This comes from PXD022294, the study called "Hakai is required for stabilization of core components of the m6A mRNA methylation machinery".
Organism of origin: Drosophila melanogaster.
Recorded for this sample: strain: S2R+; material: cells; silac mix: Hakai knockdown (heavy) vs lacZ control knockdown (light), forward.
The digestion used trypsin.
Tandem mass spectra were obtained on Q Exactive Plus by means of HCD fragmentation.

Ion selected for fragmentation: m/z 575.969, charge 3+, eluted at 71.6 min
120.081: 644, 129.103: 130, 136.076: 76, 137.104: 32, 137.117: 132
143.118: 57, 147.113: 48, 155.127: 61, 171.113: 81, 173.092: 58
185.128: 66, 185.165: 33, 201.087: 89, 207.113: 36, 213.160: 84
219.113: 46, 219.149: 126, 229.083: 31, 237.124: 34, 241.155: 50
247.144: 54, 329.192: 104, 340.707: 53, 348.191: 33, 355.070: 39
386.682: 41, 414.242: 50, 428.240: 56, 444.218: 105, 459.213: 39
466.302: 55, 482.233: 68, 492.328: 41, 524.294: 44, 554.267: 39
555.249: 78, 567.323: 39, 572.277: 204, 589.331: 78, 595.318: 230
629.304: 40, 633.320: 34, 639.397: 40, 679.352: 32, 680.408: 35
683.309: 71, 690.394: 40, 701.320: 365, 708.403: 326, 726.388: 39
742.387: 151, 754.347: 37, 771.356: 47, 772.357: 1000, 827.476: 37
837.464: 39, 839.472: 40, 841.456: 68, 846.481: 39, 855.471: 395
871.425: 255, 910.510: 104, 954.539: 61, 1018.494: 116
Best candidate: TDK[Label:13C(6)15N(2)]EIIFVAEQDSSK[Label:13C(6)15N(2)]
Match probability: 99%
Elemental formula: C62[13C]12H120N14[15N]4O28; Theoretical neutral mass: 1724.8803 Da; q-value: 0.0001; Protein's organism: Drosophila melanogaster
Fragment assignments: y7 at 772.357, imm(F) at 120.081, b7 at 855.471, y6 at 701.320, b6 at 708.403, y8 at 871.425, b5 at 595.318, y5 at 572.277, y1-H2O at 137.117, FV-CO internal at 219.149, y9 at 1018.494, y4 at 444.218, y3 at 329.192, AE internal at 201.087, VA internal at 171.113, y5-NH3 at 555.249, y6-H2O at 683.309, b4 at 482.233, y1 at 155.127, b8 at 954.539, AE-CO internal at 173.092, VA-CO internal at 143.118, b7 2+ at 428.240, FV internal at 247.144, K[Label:13C(6)15N(2)]EII internal at 492.328, y7 2+ at 386.682, b6-H2O at 690.394, a5 at 567.323, y5-H2O at 554.267, b7-H2O at 837.464, y7-H2O at 754.347, a7 at 827.476, a6 at 680.408